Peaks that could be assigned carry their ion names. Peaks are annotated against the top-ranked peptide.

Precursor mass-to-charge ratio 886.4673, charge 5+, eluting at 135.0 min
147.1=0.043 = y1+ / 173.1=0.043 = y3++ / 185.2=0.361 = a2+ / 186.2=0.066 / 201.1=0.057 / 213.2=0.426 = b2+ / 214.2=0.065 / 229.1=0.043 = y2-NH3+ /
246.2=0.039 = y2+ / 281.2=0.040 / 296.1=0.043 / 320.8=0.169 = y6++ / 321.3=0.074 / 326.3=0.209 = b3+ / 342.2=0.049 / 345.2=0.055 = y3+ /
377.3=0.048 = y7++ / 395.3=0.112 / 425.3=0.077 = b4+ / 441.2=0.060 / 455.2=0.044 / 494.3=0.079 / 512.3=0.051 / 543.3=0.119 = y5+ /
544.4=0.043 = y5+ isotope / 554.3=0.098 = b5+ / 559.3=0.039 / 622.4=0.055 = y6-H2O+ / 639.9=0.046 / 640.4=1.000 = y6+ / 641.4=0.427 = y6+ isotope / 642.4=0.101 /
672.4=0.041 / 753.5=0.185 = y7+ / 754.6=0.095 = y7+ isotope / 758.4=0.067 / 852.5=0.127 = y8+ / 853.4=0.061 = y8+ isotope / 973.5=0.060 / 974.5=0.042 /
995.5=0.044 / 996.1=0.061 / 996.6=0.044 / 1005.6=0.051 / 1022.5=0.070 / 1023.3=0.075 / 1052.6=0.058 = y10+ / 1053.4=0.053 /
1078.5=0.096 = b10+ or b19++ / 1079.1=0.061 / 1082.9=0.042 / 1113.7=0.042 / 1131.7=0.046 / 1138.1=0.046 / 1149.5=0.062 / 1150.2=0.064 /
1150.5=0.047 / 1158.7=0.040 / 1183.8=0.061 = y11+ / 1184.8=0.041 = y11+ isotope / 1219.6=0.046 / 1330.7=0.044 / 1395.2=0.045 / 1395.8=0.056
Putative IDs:
1) VLIVEPEGIKQEHTFSSLFC[Carbamidomethyl]ASDAEISEKMSLVLPPTVVK: highly likely, 90%
Formula: C199H323N47O62S2; Theoretical neutral mass: 4427.3008 Da; Precursor error: -0.2 ppm; Matched intensity: 65%; Cleavages seen: 13 of 39; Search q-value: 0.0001; Protein match: Murinoglobulin-1 (Mug1, P28665); Order not fixed by the main ion series: V1-L2, P6-K29, S31-L32, P36-T37

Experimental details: This one is from Mus musculus. The digesting enzyme was trypsin. The fragment scans are low resolution (about ±0.5 m/z).